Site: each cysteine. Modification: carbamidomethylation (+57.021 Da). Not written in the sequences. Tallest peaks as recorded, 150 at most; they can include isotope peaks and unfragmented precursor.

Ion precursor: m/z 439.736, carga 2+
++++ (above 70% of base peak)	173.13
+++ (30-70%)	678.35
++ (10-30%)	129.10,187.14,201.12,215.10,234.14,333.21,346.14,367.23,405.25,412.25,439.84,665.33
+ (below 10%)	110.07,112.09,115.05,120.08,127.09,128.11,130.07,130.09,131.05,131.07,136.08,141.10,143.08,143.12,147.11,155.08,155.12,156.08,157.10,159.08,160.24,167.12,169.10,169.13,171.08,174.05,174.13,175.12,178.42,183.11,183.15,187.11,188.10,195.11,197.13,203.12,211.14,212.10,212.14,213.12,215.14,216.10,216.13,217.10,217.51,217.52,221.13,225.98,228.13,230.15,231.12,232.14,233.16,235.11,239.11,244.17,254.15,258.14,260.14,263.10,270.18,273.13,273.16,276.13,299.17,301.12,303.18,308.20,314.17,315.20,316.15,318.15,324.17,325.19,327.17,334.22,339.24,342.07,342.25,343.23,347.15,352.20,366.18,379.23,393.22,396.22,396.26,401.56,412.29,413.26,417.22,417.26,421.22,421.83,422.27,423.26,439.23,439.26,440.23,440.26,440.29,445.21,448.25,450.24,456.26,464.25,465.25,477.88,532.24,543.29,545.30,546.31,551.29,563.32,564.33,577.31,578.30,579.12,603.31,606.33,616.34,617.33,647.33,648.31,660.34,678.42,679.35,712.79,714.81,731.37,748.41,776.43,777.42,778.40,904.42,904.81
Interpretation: TVDVMVSK - 99%
PTMs: none; Molecular formula: C37H67N9O13S; Monoisotopic mass: 877.4579 Da; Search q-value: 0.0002; From protein: ATP synthase subunit d, mitochondrial (A0A0F7SM68); Residues: 149-156; Observed mass: 877.457 Da
Fragment annotation: 129.10 is y1-H2O | 130.09 is y1-NH3 | 147.11 is y1 | 169.10 is int VS-H2O | 173.13 is a2 | 174.13 is a2 13C | 183.11 is b2-H2O | 187.11 is int VS | 201.12 is b2 | 203.12 is int VM-CO | 215.10 is int VD | 216.13 is y2-H2O | 231.12 is int VM | 234.14 is y2 | 314.17 is int VDV | 315.20 is y3-H2O | 316.15 is b3 | 318.15 is int MVS | 333.21 is y3 | 334.22 is y3 13C | 346.14 is int DVM | 347.15 is int DVM 13C | 417.22 is int VMVS | 445.21 is int VDVM | 464.25 is y4 | 465.25 is y4 13C | 563.32 is y5 | 564.33 is y5 13C | 660.34 is y6-H2O | 678.35 is y6 | 679.35 is y6 13C | 777.42 is y7

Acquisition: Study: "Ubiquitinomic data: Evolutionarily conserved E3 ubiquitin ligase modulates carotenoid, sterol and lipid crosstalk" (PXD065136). The biological source of the sample is Phaffia rhodozyma. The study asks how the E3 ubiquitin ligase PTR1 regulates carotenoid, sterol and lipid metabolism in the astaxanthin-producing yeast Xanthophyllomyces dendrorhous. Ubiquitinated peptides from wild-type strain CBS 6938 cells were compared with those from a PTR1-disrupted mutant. Recorded for this sample: strain: CBS 6938; genotype: wild type; material: cells; time: 12 h culture; extract: K-ε-GG ubiquitin remnant peptide enrichment. Proteolytic enzyme: trypsin. Instrument: Q Exactive HF-X, HCD.